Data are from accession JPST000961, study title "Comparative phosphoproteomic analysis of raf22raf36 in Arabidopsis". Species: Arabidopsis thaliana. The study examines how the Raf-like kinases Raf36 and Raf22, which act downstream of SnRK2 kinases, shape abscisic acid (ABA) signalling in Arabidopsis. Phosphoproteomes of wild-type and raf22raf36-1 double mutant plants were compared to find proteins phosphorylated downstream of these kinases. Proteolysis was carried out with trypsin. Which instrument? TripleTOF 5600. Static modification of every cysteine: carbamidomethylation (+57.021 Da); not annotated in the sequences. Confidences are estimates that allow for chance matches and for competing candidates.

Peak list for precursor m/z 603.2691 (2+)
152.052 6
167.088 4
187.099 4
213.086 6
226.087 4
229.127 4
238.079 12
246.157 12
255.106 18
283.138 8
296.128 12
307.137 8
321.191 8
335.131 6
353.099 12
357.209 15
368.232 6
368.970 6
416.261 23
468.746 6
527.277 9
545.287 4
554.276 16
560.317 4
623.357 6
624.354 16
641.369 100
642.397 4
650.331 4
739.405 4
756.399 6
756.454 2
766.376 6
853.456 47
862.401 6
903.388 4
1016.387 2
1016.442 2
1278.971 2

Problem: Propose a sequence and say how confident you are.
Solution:
- NGT(ph)PDPQGIAR [99%]

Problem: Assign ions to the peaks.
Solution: y2+ = 246.157 | y4+ = 416.261 | y6+ = 641.369 | y6++ = 321.191 | y7+ = 756.399 | y8+ = 853.456 | y2-NH3+ = 229.127 | y6-NH3+ = 624.354 | y9-H2O+ = 1016.442 | y9-H3PO4++ = 468.746 | b3-H3PO4+ = 255.106 | b9-H3PO4+ = 862.401 | prec-H3PO4++ = 554.276 | internal-PD = 213.086 | internal-PQG = 283.138